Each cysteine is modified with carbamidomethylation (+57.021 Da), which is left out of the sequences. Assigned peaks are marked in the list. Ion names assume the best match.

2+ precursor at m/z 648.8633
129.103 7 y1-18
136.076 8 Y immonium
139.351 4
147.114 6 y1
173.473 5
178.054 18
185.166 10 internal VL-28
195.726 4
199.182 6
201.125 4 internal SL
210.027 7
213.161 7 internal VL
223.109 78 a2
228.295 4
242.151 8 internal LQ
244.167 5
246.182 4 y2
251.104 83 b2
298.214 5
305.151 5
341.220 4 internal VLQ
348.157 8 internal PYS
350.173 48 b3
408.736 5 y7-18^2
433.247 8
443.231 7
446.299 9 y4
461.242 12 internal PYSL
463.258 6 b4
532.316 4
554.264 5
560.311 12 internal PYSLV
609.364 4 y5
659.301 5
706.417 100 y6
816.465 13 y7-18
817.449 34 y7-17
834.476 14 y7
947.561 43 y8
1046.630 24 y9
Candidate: SYVLQPYSLVK, 0.99
Chemical formula: C62H97N13O17
Error: -0.4 ppm
Intensity explained: 85%
Cleavages seen: 8 of 10
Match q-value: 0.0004
Protein match: Peptide chain release factor 2 (rf-2, Q1PZC4)
Position in protein: 258-268
Organism: Kuenenia stuttgartiensis
Measured neutral mass: 1295.712 Da

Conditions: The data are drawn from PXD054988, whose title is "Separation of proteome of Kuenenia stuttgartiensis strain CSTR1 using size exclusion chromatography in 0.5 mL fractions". Biological source: Candidatus Kuenenia stuttgartensis. The sample: run type: fraction series; strain: CSTR1; material: cell extract; extract: size exclusion fraction F18 (0.5 mL); fraction: F18. Cleavage enzyme: trypsin. The measurements used Orbitrap Fusion as the mass spectrometer and HCD for fragmentation.